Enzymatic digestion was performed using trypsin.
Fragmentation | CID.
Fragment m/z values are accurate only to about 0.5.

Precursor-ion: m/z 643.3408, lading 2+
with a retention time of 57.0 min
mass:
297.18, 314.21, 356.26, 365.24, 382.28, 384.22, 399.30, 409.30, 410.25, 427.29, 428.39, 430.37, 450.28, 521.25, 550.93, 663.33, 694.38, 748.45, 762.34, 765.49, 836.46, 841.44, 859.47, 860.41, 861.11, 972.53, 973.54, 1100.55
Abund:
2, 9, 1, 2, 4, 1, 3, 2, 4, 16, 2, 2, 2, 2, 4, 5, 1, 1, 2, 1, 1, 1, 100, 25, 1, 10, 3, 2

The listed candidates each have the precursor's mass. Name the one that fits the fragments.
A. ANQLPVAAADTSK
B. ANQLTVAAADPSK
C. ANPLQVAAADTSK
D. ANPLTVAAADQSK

Option: A; peptide: ANQLPVAAADTSK. For the b and y ions, the match counts are 14 for A, 7 for B, 9 for C and 2 for D.

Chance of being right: 99%
Identified fragments:
859.47 y9
860.41 y9 isotope
427.29 b4
972.53 y10
314.21 b3
663.33 y7
550.93 y11^2
410.25 b4-NH3
973.54 y10 isotope
399.30 a4
521.25 y5
428.39 b4 isotope
409.30 b4-H2O
450.28 y4
765.49 b8
748.45 b8-NH3
694.38 b7
841.44 y9-H2O
836.46 b9